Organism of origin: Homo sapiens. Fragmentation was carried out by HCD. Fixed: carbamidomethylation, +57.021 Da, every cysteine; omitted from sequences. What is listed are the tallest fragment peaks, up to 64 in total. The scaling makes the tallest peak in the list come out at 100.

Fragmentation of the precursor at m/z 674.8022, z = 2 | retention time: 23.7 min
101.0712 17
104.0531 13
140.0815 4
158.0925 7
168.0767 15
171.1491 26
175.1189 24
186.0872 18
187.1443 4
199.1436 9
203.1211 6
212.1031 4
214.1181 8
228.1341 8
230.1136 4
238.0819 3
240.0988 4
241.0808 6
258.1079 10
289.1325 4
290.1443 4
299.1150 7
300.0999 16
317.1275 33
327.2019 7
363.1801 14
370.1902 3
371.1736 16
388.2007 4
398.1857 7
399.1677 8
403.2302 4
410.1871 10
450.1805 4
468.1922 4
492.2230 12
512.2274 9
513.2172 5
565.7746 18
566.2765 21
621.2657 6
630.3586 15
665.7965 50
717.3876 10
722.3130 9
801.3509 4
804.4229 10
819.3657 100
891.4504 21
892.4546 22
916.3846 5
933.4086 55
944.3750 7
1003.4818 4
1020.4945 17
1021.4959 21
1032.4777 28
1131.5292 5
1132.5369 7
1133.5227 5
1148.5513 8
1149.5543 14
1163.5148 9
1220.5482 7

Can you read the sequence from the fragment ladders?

With m/z 674.8022 and charge 2+, the precursor has a neutral mass of 1347.590 Da.

For the y series, read from the C-terminus and start from water plus a proton (19.018):
y1 175.1189: +156.1011 = R
y3 363.1801: +188.0612 = a gap that could be G + M, or S + T
y4 492.2230: +129.0429 = E
y5 621.2657: +129.0427 = E
y6 722.3130: +101.0473 = T
y7 819.3657: +97.0527 = P
y8 933.4086: +114.0429 = N
y9 1032.4777: +99.0691 = V
y10 1163.5148: +131.0371 = M
y11 1220.5482: +57.0334 = G
Interval from the last y ion to the full peptide (MH+): 128.05 = Q

b fragments, read from the N-terminus, starting with one proton (1.007):
b2 186.0872: +185.0799 = a gap that could be A + N, or G + Q
b3 317.1275: +131.0403 = M

The steps fix QGMVNPTEE[gap 188.0612]R, where a mass stands for residues that they leave open.

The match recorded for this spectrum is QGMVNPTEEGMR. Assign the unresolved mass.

Gap 188.0612 -> GM (188.062)
Whole peptide: calculated 1347.591 Da, measured 1347.590.

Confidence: very high, 99%
Labelled peaks: 819.3657 y(7)+ | 933.4086 y(8)+ | 665.7965 precursor-H2O++ | 317.1275 b(3)+ | 1032.4777 y(9)+ | 175.1189 y(1)+ | 186.0872 b(2)+ | 101.0712 a(1)+ | 300.0999 b(3)-NH3+ | 168.0767 b(2)-H2O+ | 363.1801 y(3)+ | 104.0531 imm M | 492.2230 y(4)+ | 410.1871 y(7)++ | 722.3130 y(6)+ | 512.2274 b(5)-H2O+ | 1163.5148 y(10)+ | 399.1677 b(4)-NH3+ | 214.1181 int. VN | 299.1150 b(3)-H2O+ | 1220.5482 y(11)+ | 158.0925 a(2)+ | 398.1857 b(4)-H2O+ | 621.2657 y(5)+ | 916.3846 y(8)-NH3+ | 513.2172 b(5)-NH3+ | 289.1325 a(3)+ | 801.3509 y(7)-H2O+ | 212.1031 int. NP